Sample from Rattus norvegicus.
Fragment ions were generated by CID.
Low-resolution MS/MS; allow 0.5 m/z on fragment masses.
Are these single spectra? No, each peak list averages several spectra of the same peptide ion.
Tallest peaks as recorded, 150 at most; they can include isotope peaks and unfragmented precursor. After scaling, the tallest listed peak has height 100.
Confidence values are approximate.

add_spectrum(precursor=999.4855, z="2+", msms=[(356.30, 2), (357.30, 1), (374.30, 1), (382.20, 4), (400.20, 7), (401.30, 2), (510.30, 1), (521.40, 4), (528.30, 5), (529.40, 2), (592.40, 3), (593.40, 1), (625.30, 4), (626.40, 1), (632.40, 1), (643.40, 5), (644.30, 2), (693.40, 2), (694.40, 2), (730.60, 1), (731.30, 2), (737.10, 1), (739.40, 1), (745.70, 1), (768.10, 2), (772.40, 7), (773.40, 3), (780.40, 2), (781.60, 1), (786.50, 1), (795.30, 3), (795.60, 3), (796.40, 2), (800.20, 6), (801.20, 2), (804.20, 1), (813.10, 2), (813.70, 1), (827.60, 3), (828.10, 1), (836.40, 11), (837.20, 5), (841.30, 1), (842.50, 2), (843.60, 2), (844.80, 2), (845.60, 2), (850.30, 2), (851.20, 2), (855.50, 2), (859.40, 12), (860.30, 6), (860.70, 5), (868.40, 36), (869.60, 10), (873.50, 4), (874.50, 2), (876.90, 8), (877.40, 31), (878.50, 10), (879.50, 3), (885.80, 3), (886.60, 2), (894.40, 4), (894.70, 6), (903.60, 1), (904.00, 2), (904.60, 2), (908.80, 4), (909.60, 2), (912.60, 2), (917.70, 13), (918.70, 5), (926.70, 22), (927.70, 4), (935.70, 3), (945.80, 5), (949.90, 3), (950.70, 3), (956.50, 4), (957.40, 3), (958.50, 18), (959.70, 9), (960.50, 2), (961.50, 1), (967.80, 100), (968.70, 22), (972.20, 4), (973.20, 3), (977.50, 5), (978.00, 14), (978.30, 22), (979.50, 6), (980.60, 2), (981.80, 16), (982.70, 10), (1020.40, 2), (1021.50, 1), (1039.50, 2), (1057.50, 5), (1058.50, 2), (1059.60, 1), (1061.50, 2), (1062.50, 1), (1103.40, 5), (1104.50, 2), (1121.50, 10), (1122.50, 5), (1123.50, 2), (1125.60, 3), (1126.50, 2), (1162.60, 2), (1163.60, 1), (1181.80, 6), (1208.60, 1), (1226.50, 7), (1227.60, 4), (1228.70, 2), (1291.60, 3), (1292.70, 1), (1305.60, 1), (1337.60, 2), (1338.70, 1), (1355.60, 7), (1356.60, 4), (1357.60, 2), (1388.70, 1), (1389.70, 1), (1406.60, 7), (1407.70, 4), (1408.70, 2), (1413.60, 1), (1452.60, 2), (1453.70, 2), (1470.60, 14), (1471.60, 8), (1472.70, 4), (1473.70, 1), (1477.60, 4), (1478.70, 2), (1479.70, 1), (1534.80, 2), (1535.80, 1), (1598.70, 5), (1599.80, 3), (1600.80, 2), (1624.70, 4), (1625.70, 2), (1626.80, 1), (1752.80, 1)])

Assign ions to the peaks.
521.40: y_4
592.40: y_5 +A
693.40: y_6 +T
877.40: y_8 +PS
978.30: y_9 +T
1125.60: y_10 +M[Oxidation]
1226.50: y_11 +T
1355.60: y_12 +E
1470.60: y_13 +D
1598.70: y_14 +K
868.40: y_15++ +H
400.20: b_3 +YVH
528.30: b_4 +K
643.40: b_5 +D
772.40: b_6 +E
873.50: b_7 +T
1121.50: b_9 +M[Oxidation]T
1406.60: b_12 +PST
1477.60: b_13 +A
1624.70: b_14 +F
876.90: b_15++ +Q
926.70: b_16++ +V
1337.60: y_12-H2O
1452.60: y_13-H2O
382.20: b_3-H2O
625.30: b_5-H2O
855.50: b_7-H2O
1103.40: b_9-H2O
859.40: y_8-H2O or y_15-H2O++
401.30: b_3 isotope
529.40: b_4 isotope
593.40: y_5 isotope
626.40: b_5-H2O isotope
644.30: b_5 isotope
773.40: b_6 isotope
874.50: b_7 isotope
878.50: y_8 isotope
1122.50: b_9 isotope
1126.50: y_10 isotope
1227.60: y_11 isotope
1338.70: y_12-H2O isotope
1356.60: y_12 isotope
1407.70: b_12 isotope
1471.60: y_13 isotope
1478.70: b_13 isotope
1599.80: y_14 isotope
1625.70: b_14 isotope

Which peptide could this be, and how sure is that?
YVHKDETM[Oxidation]TPSTAFQVK 0.99

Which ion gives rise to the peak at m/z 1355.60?
m/z 1355.60, ion y_12, the last 12 residues (ETMTPSTAFQVK), charge 1+.

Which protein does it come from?
Contactin-1 (Cntn1, Q63198), residues 769 to 785.